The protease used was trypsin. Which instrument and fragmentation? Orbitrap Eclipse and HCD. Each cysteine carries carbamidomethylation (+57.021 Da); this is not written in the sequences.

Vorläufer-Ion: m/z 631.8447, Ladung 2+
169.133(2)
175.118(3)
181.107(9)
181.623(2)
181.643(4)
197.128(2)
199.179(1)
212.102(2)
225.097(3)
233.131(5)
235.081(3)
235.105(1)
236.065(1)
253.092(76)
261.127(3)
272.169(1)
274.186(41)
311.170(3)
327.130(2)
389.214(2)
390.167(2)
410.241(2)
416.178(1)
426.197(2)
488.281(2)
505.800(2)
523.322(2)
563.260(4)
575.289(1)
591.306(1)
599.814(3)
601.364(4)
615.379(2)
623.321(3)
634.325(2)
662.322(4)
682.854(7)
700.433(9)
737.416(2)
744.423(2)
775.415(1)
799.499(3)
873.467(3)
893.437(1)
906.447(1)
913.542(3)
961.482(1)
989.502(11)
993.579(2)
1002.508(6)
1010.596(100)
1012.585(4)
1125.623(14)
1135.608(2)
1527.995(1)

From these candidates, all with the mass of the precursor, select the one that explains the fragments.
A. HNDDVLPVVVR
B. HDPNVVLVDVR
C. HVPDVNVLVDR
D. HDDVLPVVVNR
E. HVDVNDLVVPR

B, which is HDPNVVLVDVR.

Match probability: 0.99
Peak annotations: 175.118 = y1 | 212.102 = int. PN | 225.097 = a2 | 235.081 = b2-H2O | 253.092 = b2 | 274.186 = y2 | 311.170 = int. PNV | 327.130 = int. DPN | 389.214 = y3 | 410.241 = int. PNVV | 426.197 = int. DPNV | 488.281 = y4 | 505.800 = y9++ | 523.322 = int. PNVVL | 563.260 = b5 | 601.364 = y5 | 634.325 = a6 | 662.322 = b6 | 700.433 = y6 | 799.499 = y7 | 913.542 = y8 | 989.502 = b9 | 993.579 = y9-NH3 | 1010.596 = y9 | 1125.623 = y10